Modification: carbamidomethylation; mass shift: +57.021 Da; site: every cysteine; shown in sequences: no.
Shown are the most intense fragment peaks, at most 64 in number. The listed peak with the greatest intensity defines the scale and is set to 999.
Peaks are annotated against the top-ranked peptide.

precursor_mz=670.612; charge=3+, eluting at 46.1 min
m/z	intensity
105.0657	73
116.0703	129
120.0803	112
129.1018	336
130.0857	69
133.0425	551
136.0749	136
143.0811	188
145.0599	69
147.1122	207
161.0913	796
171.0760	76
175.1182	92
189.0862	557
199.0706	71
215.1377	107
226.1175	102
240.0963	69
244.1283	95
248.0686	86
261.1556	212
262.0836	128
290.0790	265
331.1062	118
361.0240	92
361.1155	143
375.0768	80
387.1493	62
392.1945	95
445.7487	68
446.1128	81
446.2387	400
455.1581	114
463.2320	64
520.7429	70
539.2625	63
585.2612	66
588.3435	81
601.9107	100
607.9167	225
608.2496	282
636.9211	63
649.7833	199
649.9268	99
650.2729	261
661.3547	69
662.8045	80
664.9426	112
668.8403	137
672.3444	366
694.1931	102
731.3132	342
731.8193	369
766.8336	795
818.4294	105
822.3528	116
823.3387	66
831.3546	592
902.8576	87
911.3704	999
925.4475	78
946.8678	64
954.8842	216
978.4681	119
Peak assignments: 147.1122 (y1 +K), 261.1556 (y2 +N), 392.1945 (y3 +M), 539.2625 (y4 +F), 925.4475 (y7 +RET), 463.2320 (y7^2), 520.7429 (y8^2 +D), 585.2612 (y9^2 +E), 649.7833 (y10^2 +E), 731.3132 (y11^2 +Y), 766.8336 (y12^2 +A), 831.3546 (y13^2 +E), 911.3704 (y14^2 +C), 607.9167 (y14^3), 954.8842 (y15^2 +S), 189.0862 (b2 +TS), 129.1018 (y1-H2O), 130.0857 (y1-NH3), 244.1283 (y2-NH3), 822.3528 (y13-H2O^2), 902.8576 (y14-NH3^2), 171.0760 (b2-H2O), 331.1062 (b3-H2O), 161.0913 (a2), 248.0686 (int(SC)), 262.0836 (int(CE-CO)), 290.0790 (int(CE)), 361.1155 (int(CEA)), 120.0803 (imm. F), 133.0425 (imm. C(cam)), 136.0749 (imm. Y), 608.2496 (y14^3+i), 731.8193 (y11^2+i)
Candidate: TSCEAYEEDRETFMNK
Conf.: almost certain, 99%
Modifications: only the fixed ones
Cleavages seen: 13 of 15
Observed mass: 2008.814 Da
Residues whose order the peaks leave open: R10-T12

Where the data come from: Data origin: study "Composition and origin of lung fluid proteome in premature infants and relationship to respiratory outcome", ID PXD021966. Derived from Homo sapiens. Global proteomics of tracheal aspirate and plasma from intubated extremely premature infants with lung injury, to find the composition and origin of lung fluid proteins and candidate biomarkers of later respiratory outcome. This deposit contains tracheal aspirate and plasma runs from different infants. Sample details: material: tracheal aspirate; clinical group: intubated premature infant with lung injury. Proteins were proteolysed with trypsin. MS/MS on Q Exactive, fragmentation by HCD.